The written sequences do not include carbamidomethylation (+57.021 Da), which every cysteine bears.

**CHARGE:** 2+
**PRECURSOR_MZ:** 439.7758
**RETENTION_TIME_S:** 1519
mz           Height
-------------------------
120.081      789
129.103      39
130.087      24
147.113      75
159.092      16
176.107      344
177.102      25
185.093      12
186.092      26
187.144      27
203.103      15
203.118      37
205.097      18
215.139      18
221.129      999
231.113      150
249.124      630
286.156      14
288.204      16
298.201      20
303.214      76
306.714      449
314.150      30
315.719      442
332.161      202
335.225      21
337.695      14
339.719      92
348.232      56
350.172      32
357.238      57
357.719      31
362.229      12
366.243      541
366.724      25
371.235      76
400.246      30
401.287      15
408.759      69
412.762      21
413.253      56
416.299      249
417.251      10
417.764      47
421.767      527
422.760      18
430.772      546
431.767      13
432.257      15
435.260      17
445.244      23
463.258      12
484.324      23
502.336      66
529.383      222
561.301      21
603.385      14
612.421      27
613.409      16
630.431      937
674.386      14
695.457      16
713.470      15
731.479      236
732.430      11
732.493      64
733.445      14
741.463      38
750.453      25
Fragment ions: 147.113 -> y1, 303.214 -> y2, 416.299 -> y3, 529.383 -> y4, 630.431 -> y5, 315.719 -> y5²⁺, 731.479 -> y6, 366.243 -> y6²⁺, 249.124 -> b2, 350.172 -> b3, 463.258 -> b4, 366.724 -> b6²⁺, 129.103 -> y1-H2O, 130.087 -> y1-NH3, 612.421 -> y5-H2O, 613.409 -> y5-NH3, 306.714 -> y5-H2O²⁺, 713.470 -> y6-H2O, 357.238 -> y6-H2O²⁺, 231.113 -> b2-H2O, 332.161 -> b3-H2O, 445.244 -> b4-H2O, 357.719 -> b6-H2O²⁺, 221.129 -> a2, 435.260 -> a4, 430.772 -> precursor-H2O²⁺, 185.093 -> internal TT-H2O, 187.144 -> internal TL-CO, 203.103 -> internal TT, 215.139 -> internal TL, 484.324 -> internal TLLR, 120.081 -> Imm-F
Best candidate: FTTLLRK
Match confidence: 99%
Mods: none
Formula: C41H71N11O10
Calculated mass: 877.5385 Da
Precursor mass error: -1.7 ppm
Explained intensity: 78%
Bond coverage: 6 of 6
Measured neutral mass: 877.537 Da

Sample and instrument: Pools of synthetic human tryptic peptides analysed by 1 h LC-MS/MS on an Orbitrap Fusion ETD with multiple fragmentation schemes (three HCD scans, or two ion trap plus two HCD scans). Experimental condition: run type: standard. Fragmentation technique: HCD. Material: synthetic peptides.